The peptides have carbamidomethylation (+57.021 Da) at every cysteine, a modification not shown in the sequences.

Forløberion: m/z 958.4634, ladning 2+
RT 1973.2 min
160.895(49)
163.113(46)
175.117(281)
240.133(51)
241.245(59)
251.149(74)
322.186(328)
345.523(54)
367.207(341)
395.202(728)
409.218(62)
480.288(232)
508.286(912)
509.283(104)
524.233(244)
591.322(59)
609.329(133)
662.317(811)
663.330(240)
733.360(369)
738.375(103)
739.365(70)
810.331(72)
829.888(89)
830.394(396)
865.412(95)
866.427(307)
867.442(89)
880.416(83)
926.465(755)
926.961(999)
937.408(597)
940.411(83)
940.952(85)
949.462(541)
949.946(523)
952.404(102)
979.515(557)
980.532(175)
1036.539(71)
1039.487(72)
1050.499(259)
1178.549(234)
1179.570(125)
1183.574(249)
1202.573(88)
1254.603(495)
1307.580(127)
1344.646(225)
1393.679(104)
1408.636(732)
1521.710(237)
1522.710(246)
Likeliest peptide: VSAHITEQLGM[+15.9949]APGGEFR
P(correct): 99%
Calculated monoisotopic mass: 1914.9258 Da; Precursor error: -7.1 ppm; Share of listed intensity explained: 83%; Backbone bonds with an ion: 13 of 17; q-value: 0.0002; From protein: TraB domain-containing protein (TRABD, Q9H4I3); Position in protein: 155-172; Neutral mass: 1914.912 Da; Stretches of unproven order: V1-S2, P13-E16
Fragment assignments:
- 926.96: precursor-CH4SO^2+i
- 508.29: b5
- 662.32: y6
- 926.47: precursor-CH4SO^2
- 1408.64: y13
- 395.20: b4
- 937.41: y9
- 979.52: b9
- 949.46: precursor-H2O^2
- 949.95: precursor-NH3^2
- 1254.60: b12
- 733.36: y7
- 367.21: a4
- 322.19: y2
- 866.43: b8
- 175.12: y1
- 1050.50: y10
- 1183.57: b11
- 1522.71: y14+i
- 1521.71: y14
- 1178.55: y11
- 480.29: a5
- 1344.65: y13-CH4SO
- 609.33: b6
- 1307.58: y12
- 738.38: b7
- 865.41: y16^2
- 829.89: y15^2
- 251.15: int HI
- 1036.54: b10
- 409.22: int SAHI
- 591.32: b6-H2O
- 240.13: b3-H2O

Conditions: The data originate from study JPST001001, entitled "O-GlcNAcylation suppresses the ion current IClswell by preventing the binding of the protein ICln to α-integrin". Source organism: Homo sapiens. The digesting enzyme was trypsin. The peptides were measured on Q Exactive.